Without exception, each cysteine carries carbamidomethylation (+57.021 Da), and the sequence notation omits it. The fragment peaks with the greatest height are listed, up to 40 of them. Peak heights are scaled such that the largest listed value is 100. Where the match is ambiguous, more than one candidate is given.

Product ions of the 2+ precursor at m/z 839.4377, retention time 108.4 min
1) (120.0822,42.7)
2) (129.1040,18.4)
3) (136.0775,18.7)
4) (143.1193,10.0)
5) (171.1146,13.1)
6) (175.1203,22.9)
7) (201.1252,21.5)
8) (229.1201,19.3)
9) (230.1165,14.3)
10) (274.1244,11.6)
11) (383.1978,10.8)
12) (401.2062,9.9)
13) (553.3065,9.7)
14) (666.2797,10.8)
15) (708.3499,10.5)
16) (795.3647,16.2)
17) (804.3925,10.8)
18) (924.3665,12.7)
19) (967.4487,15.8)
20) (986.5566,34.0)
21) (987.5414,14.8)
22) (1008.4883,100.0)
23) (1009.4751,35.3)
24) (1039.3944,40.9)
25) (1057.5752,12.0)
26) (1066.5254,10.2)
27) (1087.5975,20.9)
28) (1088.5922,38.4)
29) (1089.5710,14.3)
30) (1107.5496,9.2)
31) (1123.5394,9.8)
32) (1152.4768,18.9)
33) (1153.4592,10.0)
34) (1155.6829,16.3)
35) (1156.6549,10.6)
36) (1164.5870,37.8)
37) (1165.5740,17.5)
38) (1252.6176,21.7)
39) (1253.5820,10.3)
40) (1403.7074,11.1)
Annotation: 175.1203 = y1 +R | 1008.4883 = y9 | 1107.5496 = y10 +V | 1164.5870 = y11 +G | 171.1146 = b2 +AV | 401.2062 = b4 +ET | 383.1978 = b4-H2O | 553.3065 = b6-H2O | 143.1193 = a2 | 120.0822 = imm. F
Ranked matches:
  AVETLGVPCFLGGMAR 90%
Calculated monoisotopic mass: 1676.8378 Da; Mass error: +13.7 ppm; Matched intensity: 34%; From protein: 2-hydroxyacyl-CoA lyase 2 (ILVBL, A1L0T0); Position in protein: 307-322; Organism: Homo sapiens; Measured neutral mass: 1676.861 Da; Order not shown by the fragments: A1-V2, E3-T4, P8-A15

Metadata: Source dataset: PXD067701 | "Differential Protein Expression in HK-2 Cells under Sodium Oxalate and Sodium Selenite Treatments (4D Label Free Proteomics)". The sample originates from Homo sapiens. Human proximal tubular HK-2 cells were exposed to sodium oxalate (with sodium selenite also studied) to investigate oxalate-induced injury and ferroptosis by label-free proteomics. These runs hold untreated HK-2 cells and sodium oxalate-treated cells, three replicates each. Sample details: strain: HK-2; material: cells. Digestion of the proteins employed trypsin. Instrument and fragmentation method: Q Exactive, HCD.